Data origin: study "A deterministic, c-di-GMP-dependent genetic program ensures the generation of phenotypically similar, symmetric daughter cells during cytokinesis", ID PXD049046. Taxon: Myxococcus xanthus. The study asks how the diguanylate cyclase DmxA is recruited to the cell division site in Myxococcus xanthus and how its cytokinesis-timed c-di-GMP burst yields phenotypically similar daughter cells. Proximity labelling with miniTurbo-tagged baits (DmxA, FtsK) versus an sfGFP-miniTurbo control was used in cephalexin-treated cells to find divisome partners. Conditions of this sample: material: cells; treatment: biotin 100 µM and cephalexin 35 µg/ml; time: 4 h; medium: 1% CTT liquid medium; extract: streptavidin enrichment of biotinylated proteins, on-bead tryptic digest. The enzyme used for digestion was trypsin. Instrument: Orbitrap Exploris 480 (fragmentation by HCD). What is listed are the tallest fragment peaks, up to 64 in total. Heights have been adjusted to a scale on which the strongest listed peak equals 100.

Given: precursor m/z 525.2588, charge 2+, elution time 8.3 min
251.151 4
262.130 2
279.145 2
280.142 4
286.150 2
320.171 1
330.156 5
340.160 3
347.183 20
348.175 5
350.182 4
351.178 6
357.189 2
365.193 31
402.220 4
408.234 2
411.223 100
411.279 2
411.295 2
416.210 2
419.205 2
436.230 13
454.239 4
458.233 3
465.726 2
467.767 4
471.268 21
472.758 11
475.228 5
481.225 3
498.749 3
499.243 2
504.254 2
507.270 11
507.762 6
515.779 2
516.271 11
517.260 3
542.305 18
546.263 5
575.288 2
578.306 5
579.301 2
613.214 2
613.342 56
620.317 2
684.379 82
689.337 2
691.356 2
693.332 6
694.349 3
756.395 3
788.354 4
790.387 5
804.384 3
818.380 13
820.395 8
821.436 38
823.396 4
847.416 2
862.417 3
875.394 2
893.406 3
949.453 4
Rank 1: AREFAGGEGR (0.90)
PTMs: none; Elemental formula: C43H68N16O15; Precursor error: -1.9 ppm; Share of listed intensity explained: 9%; Bonds covered: 6 of 9; Source protein: DNA-directed RNA polymerase subunit beta' (rpoC, Q1D7U2); Taxon: Myxococcus xanthus
Interpreted peaks: b_5-18(2+) at 279.145 | b_3-17 at 340.160 | b_3 at 357.189 | y_5 at 475.228 | y_9-17(2+) at 481.225 | b_4 at 504.254 | y_6 at 546.263 | b_7 at 689.337 | y_7 at 693.332 | a_8 at 790.387 | b_8 at 818.380 | b_9 at 875.394
Apparently also in the isolation window: NLHAAAPAGAR, 2+, precursor 524.79. Ions: b_3 at 365.193 | b_4 at 436.230 | y_5 at 471.268 | b_5 at 507.270 | y_6 at 542.305 | b_6 at 578.306 | y_7 at 613.342 | y_8 at 684.379 | y_9 at 821.436